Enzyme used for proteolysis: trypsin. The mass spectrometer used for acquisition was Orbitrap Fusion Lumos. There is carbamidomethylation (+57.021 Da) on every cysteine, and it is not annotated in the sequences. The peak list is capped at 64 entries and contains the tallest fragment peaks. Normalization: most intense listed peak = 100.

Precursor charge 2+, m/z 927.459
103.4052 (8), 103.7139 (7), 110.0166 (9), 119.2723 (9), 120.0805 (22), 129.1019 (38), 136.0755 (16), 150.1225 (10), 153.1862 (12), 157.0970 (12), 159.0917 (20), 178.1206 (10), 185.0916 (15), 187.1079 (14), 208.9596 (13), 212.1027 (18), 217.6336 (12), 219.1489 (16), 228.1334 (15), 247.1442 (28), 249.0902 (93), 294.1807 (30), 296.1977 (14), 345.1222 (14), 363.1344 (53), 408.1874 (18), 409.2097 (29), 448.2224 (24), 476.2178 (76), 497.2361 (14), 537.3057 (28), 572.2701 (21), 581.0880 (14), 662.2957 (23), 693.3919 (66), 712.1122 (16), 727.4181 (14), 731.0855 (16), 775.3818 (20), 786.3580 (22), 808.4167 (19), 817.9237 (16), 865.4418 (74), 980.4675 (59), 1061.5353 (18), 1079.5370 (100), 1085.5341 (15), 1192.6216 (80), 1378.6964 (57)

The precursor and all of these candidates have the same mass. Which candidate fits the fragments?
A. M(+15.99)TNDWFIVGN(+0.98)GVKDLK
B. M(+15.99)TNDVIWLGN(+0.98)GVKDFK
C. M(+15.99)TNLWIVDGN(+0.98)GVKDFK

M(+15.99)TNLWIVDGN(+0.98)GVKDFK, listed as C. The counts of b and y ions that match are 2 for A, 8 for B and 15 for C.

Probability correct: 99%
Assigned peaks:
1079.5370  y10
249.0902  b2
1192.6216  y11
476.2178  b4
865.4418  y8
693.3919  y6
980.4675  y9
1378.6964  y12
363.1344  b3
129.1019  y1-H2O
294.1807  y2
409.2097  y3
537.3057  y4
448.2224  a4
662.2957  b5
120.0805  F immonium
775.3818  b6
159.0917  W immonium
808.4167  y7
1061.5353  y10-H2O
228.1334  internal-NL
185.0916  b2-CH4SO
345.1222  b3-H2O
157.0970  internal-GV